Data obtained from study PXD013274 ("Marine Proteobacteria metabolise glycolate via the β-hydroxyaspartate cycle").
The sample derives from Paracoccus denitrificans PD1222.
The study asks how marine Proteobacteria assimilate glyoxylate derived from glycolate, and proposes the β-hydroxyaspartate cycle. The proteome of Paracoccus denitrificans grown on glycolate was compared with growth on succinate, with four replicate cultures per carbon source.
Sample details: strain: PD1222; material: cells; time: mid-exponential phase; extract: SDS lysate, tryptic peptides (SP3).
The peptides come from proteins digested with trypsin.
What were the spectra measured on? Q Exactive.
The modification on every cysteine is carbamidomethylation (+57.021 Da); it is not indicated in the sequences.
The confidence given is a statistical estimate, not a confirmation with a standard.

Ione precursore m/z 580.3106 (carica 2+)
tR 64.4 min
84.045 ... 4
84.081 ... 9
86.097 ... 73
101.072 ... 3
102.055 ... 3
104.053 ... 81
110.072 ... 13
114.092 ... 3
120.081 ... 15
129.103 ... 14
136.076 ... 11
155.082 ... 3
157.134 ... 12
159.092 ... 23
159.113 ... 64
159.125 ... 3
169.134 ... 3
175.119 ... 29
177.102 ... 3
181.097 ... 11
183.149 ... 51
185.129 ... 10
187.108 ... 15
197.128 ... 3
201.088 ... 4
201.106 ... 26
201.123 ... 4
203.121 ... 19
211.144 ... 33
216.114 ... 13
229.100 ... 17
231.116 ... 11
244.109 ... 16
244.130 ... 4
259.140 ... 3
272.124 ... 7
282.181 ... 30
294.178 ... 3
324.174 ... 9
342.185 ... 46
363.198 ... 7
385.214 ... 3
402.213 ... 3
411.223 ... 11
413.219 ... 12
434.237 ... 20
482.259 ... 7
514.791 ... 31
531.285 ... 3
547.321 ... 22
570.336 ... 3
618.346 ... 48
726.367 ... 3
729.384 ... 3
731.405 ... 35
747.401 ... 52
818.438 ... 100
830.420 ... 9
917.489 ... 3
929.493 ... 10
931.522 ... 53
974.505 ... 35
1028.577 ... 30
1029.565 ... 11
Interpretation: MPLAEALASTR
Conf.: 99%
Modified residues: none
Molecular formula: C49H86N14O16S
Precursor error: -0.0 ppm
Matched intensity: 64%
Cleavages seen: 8 of 10
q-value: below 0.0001
Protein's organism: Paracoccus denitrificans
Order taken from the database: E5-A6, S9-T10
Explained peaks:
mz,ion
175.119,y1
363.198,y3
434.237,y4
547.321,y5
747.401,y7
818.438,y8
931.522,y9
1028.577,y10
514.791,y10++
229.100,b2
342.185,b3
413.219,b4
259.140,y2-NH3
729.384,y7-H2O
324.174,b3-H2O
201.106,a2
157.134,int. LA-CO
183.149,int. PL-CO
185.129,int. LA
201.088,int. AE
211.144,int. PL
272.124,int. AEA
282.181,int. PLA
411.223,int. PLAE
482.259,int. PLAEA
84.045,imm E-H2O
86.097,imm L/I
102.055,imm E
104.053,imm M